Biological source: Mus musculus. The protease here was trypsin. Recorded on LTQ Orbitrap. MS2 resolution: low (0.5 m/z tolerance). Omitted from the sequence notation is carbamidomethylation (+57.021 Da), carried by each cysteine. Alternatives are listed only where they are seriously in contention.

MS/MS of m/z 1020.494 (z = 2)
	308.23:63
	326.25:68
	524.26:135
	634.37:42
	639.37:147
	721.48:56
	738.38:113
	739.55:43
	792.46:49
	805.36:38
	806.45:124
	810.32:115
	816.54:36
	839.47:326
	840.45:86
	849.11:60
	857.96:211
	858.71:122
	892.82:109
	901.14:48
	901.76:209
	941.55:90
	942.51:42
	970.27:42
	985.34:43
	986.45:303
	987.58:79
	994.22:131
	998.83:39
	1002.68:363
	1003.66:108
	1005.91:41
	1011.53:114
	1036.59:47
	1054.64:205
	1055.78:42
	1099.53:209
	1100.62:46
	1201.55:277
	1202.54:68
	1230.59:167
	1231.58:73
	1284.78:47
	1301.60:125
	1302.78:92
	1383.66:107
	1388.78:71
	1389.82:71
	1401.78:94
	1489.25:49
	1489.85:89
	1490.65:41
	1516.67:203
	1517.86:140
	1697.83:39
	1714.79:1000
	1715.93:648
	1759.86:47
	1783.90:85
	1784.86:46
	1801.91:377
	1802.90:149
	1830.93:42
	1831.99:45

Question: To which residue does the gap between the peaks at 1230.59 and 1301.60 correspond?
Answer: The peaks are 71.01 apart, matching alanine (A) with residue mass 71.04.

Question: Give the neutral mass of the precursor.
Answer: The neutral mass is 2038.973 Da, from (m/z − 1.00728) × 2.

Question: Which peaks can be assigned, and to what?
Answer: y_5 = 524.26 | y_6 +D = 639.37 | y_7 +V = 738.38 | y_8 +T = 839.47 | y_9 +F = 986.45 | y_10 +L = 1099.53 | y_11 +M = 1230.59 | y_12 +A = 1301.60 | y_13 +S = 1388.78 | y_14 +T = 1489.85 | y_16 +PQ = 1714.79 | y_16^2 = 857.96 | y_17 +S = 1801.91 | y_17^2 = 901.76 | b_3 +THS = 326.25 | b_8 = 810.32 | b_9 +M = 941.55 | b_10 +L = 1054.64 | b_11 +F = 1201.55 | b_13 +TV = 1401.78 | b_14 +D = 1516.67 | b_16 +NE = 1759.86 | b_17 +A = 1830.93 | y_16-NH3 = 1697.83 | y_17-H2O = 1783.90 | b_3-H2O = 308.23 | b_6-H2O = 634.37 | b_8-H2O = 792.46 | b_10-H2O = 1036.59 | b_13-H2O = 1383.66 | precursor-H2O^2 = 1011.53 | y_7 isotope = 739.55 | y_8 isotope = 840.45 | b_9 isotope = 942.51 | y_9 isotope = 987.58 | b_10 isotope = 1055.78 | y_10 isotope = 1100.62 | b_11 isotope = 1202.54 | y_11 isotope = 1231.58 | y_12 isotope = 1302.78 | y_13 isotope = 1389.82 | y_14 isotope = 1490.65 | b_14 isotope = 1517.86 | y_16 isotope = 1715.93 | y_17 isotope = 1802.90 | b_17 isotope = 1831.99

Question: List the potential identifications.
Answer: THSPQTSAMLFTVDNEAGK(+6.02)
Assignment confidence: firm, 99%

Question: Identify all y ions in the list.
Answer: y5, y6, y7, y8, y9, y10, y11, y12, y13, y14, y16 and y17.

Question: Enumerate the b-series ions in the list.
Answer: b3, b8, b9, b10, b11, b13, b14, b16 and b17.